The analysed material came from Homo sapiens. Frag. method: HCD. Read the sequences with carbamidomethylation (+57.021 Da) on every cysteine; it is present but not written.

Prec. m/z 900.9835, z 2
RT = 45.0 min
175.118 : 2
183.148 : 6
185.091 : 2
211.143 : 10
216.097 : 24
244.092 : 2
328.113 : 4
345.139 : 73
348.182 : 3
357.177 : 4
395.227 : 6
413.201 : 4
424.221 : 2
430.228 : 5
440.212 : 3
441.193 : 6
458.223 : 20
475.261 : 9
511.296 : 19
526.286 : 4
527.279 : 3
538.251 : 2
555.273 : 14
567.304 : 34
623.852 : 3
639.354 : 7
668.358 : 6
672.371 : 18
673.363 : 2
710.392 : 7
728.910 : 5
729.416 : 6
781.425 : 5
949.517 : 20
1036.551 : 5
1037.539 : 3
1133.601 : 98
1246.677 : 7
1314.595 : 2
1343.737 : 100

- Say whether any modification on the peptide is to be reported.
  Nope.

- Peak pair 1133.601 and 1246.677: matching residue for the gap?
  A difference of 113.076 is observed; it matches leucine or isoleucine (L/I), residue mass 113.084.

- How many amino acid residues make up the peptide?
  Its length is 19 residues.

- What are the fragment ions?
  175.118 is y1 +R, 511.296 is y5, 639.354 is y7 +GA, 710.392 is y8 +A, 781.425 is y9 +A, 949.517 is y11 +PA, 475.261 is y11^2+, 1036.551 is y12 +S, 1133.601 is y13 +P, 567.304 is y13^2+, 1246.677 is y14 +L, 623.852 is y14^2+, 1343.737 is y15 +P, 672.371 is y15^2+, 728.910 is y16^2+ +L, 216.097 is b2 +TN, 345.139 is b3 +E, 458.223 is b4 +L, 555.273 is b5 +P, 668.358 is b6 +L, 328.113 is b3-NH3, 440.212 is b4-H2O, 441.193 is b4-NH3, 538.251 is b5-NH3, 430.228 is a4, 527.279 is a5, 183.148 is int(LP-CO), 185.091 is int(PS), 211.143 is int(LP), 244.092 is int(NE), 357.177 is int(NEL), 395.227 is int(PLPS), 729.416 is y16^2+ isotope

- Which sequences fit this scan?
  1) TNELPLPSPAAAGAPPAAR [99%]

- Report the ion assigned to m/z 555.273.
  The peak at m/z 555.273 comes from b5, that is, the first 5 residues (TNELP), charge 1+.

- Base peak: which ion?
  You are looking at y15 at m/z 1343.737, which corresponds to the last 15 residues (PLPSPAAAGAPPAAR), charge 1+.

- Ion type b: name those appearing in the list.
  b2, b3, b4, b5 and b6.

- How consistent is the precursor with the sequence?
  With a calculated m/z of 900.9838, the error comes to -0.3 ppm.